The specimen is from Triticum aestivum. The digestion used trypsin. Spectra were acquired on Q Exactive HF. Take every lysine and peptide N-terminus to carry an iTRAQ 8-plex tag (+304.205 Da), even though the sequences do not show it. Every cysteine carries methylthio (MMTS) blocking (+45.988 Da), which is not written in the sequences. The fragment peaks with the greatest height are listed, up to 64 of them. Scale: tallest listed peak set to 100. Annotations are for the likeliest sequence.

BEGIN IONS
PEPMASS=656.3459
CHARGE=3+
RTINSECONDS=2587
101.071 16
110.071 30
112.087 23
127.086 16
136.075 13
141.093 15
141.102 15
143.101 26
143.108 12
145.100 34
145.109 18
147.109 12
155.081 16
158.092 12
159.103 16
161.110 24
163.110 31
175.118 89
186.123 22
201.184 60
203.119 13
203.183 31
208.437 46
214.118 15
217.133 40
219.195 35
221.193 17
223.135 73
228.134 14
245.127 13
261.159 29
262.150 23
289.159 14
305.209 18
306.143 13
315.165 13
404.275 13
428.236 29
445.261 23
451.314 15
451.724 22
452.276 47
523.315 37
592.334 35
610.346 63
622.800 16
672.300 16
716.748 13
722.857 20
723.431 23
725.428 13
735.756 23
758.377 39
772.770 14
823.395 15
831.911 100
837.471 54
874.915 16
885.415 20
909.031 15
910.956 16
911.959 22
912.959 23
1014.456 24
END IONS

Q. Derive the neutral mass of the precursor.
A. 1966.016 Da = 3 × (m/z − 1.00728).

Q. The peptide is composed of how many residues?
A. Length: 14 residues.

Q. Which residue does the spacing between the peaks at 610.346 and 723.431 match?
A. It works out to 113.085, which fits leucine or isoleucine (L/I) (residue mass 113.084).

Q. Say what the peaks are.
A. 112.087 (immonium R-NH3), 158.092 (y(1)-NH3), 175.118 (y(1)), 223.135 (y(3)^2+), 305.209 (cleaved tag), 315.165 (int(SIN)), 428.236 (y(3)-NH3), 445.261 (y(3)), 451.724 (y(7)^2+), 452.276 (b(1)), 523.315 (b(2)), 592.334 (b(3)-H2O), 610.346 (b(3)), 622.800 (y(10)^2+), 672.300 (y(5)-NH3), 722.857 (y(12)^2+), 723.431 (b(4)), 758.377 (y(13)^2+), 837.471 (b(5)), 885.415 (y(7)-NH3), 1014.456 (y(8)-NH3)

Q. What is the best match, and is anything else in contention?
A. FASINVENVEDNRR (prob. 99%)

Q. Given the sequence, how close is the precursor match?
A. Calculated m/z 656.3464 implies an error of -0.8 ppm.

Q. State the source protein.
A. fructose-bisphosphate aldolase (FBA18, A0A1D5ZGE0), residues 173 to 186 (not unique: other genes encoding it, 10).